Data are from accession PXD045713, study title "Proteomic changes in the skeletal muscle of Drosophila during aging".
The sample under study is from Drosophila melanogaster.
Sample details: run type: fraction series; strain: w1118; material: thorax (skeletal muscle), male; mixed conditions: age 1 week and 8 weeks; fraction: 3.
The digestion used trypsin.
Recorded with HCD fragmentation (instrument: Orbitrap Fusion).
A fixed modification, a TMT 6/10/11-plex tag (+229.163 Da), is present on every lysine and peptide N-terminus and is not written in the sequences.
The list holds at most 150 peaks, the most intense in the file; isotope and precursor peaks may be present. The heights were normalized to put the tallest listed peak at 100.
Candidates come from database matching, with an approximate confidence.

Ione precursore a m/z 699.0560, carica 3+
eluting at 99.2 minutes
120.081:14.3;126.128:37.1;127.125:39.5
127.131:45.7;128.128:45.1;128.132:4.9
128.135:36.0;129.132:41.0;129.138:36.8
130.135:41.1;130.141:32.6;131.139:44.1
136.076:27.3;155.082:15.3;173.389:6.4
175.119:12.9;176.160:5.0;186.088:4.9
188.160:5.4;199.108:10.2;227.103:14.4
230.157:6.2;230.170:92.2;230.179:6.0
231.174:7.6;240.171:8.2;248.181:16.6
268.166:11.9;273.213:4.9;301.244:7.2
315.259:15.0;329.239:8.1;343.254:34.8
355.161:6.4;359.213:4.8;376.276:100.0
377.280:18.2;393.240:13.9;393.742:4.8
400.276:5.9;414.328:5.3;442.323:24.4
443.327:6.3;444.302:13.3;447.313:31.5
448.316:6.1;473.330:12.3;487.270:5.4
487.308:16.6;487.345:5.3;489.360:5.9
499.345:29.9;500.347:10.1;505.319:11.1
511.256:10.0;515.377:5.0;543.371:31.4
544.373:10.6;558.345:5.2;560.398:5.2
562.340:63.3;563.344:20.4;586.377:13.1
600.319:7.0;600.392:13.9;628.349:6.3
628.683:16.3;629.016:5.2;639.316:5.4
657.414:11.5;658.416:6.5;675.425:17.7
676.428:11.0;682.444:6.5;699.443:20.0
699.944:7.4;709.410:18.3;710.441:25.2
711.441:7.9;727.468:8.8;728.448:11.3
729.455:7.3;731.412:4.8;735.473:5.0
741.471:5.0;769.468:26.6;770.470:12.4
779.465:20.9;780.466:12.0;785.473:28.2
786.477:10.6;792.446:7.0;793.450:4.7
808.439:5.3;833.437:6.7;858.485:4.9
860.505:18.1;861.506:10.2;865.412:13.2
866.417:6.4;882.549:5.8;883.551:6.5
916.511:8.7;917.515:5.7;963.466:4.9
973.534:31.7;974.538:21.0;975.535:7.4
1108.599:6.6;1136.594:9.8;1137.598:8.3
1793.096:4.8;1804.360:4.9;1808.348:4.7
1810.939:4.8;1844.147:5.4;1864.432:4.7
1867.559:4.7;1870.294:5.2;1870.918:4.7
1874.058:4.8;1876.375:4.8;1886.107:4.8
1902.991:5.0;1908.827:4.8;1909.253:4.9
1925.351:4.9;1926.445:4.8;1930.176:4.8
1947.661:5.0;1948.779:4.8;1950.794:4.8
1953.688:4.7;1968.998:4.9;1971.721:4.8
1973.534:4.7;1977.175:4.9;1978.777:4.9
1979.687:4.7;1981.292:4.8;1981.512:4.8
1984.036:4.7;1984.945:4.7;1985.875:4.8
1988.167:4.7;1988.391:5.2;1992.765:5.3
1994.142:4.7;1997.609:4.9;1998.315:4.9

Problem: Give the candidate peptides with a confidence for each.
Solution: GLSIQGMGYVGQLGEK 0.99

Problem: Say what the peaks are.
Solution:
376.276 → y1+
505.319 → y2+
562.340 → y3+
675.425 → y4+
860.505 → y6+
400.276 → b2+
487.308 → b3+
600.392 → b4+
728.448 → b5+
785.473 → b6+
916.511 → b7+
973.534 → b8+
1136.594 → b9+
657.414 → y4-H2O+
393.240 → y5-H2O++
710.441 → b5-H2O+
1108.599 → a9+
136.076 → Imm-Y
230.170 → cleaved tag
126.128 → reporter
127.125 → reporter
127.131 → reporter
128.128 → reporter
128.132 → reporter
128.135 → reporter
129.132 → reporter
129.138 → reporter
130.135 → reporter
130.141 → reporter
131.139 → reporter
231.174 → cleaved tag iso1
377.280 → y1+ iso1
393.742 → y5-H2O++ iso1
563.344 → y3+ iso1
658.416 → y4-H2O+ iso1
676.428 → y4+ iso1
711.441 → b5-H2O+ iso1
729.455 → b5+ iso1
786.477 → b6+ iso1
861.506 → y6+ iso1
917.515 → b7+ iso1
974.538 → b8+ iso1
975.535 → b8+ iso2
1137.598 → b9+ iso1

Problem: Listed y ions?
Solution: y1, y2, y3, y4 and y6.